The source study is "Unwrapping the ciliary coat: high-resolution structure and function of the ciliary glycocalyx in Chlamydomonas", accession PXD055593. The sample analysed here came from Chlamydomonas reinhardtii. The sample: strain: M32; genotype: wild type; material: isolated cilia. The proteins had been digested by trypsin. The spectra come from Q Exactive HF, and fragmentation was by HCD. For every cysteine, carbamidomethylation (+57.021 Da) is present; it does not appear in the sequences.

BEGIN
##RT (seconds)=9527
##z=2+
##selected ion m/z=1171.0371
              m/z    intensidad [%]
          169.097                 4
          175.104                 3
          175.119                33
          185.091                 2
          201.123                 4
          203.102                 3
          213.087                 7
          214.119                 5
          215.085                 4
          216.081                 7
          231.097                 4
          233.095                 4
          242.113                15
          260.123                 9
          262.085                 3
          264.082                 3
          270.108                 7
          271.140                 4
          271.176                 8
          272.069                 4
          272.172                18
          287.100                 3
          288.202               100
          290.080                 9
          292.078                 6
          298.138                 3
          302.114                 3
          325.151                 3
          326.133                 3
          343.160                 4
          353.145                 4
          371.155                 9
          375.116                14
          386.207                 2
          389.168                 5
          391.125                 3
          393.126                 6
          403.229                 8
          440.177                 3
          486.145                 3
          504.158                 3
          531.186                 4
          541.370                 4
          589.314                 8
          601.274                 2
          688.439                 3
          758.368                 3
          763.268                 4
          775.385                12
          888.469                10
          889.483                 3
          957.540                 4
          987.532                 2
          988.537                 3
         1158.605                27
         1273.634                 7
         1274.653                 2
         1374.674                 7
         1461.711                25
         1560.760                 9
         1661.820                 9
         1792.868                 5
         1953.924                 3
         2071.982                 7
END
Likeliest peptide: TGTECMTVSTDGNVLWWDLR
Probability correct: 0.99
Mods: only the fixed ones | Precursor mass error: +3.5 ppm | Cleavages seen: 16 of 19 | Observed mass: 2340.060 Da | Residues the ladder does not order: T1-T3, G12-N13
Interpreted peaks:
175.119 → y1
201.123 → int TV
203.102 → int TE-CO
213.087 → int TE-H2O
214.119 → int NV
215.085 → int MT-H2O
231.097 → int TE
233.095 → int MT
242.113 → b3-H2O
260.123 → b3
262.085 → int EC-CO
264.082 → int CM-CO
271.140 → int GNV
271.176 → y2-NH3
272.069 → int EC-H2O
287.100 → int DGN
288.202 → y2
290.080 → int EC
292.078 → int CM
302.114 → int WD
371.155 → b4-H2O
375.116 → int CMT-H2O
386.207 → y3-NH3
389.168 → b4
391.125 → int TEC
393.126 → int CMT
403.229 → y3
531.186 → b5-H2O
589.314 → y4
601.274 → int LWWD
758.368 → y5-NH3
763.268 → b7-H2O
775.385 → y5
888.469 → y6
987.532 → y7
1158.605 → y9
1273.634 → y10
1374.674 → y11
1461.711 → y12
1560.760 → y13
1661.820 → y14
1792.868 → y15